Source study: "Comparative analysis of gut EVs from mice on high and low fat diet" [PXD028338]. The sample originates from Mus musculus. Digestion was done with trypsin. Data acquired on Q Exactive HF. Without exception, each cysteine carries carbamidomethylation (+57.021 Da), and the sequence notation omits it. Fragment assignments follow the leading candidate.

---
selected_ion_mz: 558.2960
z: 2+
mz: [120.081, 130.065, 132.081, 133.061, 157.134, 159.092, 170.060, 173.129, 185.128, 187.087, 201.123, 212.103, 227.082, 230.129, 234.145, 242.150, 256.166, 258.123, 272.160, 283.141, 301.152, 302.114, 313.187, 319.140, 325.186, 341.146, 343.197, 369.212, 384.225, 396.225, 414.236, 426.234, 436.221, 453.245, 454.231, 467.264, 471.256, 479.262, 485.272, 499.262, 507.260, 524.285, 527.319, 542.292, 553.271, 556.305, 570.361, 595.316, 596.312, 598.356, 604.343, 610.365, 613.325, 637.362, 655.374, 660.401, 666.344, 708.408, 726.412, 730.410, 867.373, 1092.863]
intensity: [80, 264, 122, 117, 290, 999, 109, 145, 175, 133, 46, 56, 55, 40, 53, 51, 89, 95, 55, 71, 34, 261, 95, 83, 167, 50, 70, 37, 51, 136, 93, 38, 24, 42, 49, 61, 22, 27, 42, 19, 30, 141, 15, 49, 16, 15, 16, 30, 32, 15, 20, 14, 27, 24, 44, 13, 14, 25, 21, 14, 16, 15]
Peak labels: y2 +GG = 133.061; y3 +W = 319.140; b2 +AL = 185.128; b3 +Q = 313.187; b4 +A = 384.225; b5 +S = 471.256; b6 +A = 542.292; b7 +L = 655.374; b8 +A = 726.412; b5-H2O = 453.245; b5-NH3 = 454.231; b6-H2O = 524.285; b7-H2O = 637.362; b8-H2O = 708.408; a2 = 157.134; int(AW-CO) = 230.129; int(LQ) = 242.150; int(ALA) = 256.166; int(AW) = 258.123; int(SAL) = 272.160; int(ASAL) = 343.197; immonium W = 159.092
Sequences that fit: {"ALQASALAAWGG": "near certain, 99%"}
Modifications: none; Taxon: Mus musculus; Cleavage: one end was not made by the enzyme